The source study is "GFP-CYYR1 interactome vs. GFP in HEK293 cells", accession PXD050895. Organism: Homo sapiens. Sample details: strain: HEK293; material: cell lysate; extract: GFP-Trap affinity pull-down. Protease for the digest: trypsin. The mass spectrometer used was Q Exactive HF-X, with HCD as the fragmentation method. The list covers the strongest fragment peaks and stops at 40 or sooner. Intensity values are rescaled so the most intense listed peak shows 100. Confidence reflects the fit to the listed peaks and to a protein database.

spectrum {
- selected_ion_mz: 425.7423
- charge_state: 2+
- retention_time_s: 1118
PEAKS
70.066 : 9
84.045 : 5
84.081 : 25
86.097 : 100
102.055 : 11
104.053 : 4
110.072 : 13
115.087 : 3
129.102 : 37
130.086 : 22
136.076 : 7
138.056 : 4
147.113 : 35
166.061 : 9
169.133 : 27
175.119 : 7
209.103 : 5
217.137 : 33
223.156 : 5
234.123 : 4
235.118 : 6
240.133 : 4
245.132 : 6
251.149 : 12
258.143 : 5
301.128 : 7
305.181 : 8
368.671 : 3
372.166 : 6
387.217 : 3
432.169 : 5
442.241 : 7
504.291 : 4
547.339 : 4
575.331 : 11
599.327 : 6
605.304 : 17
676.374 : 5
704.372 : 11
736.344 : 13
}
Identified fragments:
147.113 → y1 +K
504.291 → b4
575.331 → b5 +A
704.372 → b6 +E
129.102 → y1-H2O
130.086 → y1-NH3
258.143 → y2-H2O
547.339 → a5
676.374 → a6
84.045 → imm. E-H2O
84.081 → imm. K-NH3
86.097 → imm. L/I
102.055 → imm. E
136.076 → imm. Y
Suggested sequence: ARYLAEK (65%); or RFSALEK (20%)
More than one sequence is compatible with the scan.
Neutral mass: 849.470 Da